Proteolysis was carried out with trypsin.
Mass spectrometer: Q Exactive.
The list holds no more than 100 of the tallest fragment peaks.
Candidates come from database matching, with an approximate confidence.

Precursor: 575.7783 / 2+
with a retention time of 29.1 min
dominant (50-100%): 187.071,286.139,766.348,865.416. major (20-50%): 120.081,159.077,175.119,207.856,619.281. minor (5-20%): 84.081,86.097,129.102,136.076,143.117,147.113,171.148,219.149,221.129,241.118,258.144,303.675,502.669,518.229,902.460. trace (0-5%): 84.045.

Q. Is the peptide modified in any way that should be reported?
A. Negative.

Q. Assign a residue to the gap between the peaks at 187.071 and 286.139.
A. Taking the difference yields 99.068, in agreement with valine (V), residue mass 99.068.

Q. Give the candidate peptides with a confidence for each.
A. {"DAVVFTNNDR": "99%"}

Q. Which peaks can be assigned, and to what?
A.
* 175.119 = y1
* 518.229 = y4
* 619.281 = y5
* 766.348 = y6
* 865.416 = y7
* 187.071 = b2
* 286.139 = b3
* 159.077 = a2
* 258.144 = a3
* 120.081 = immonium F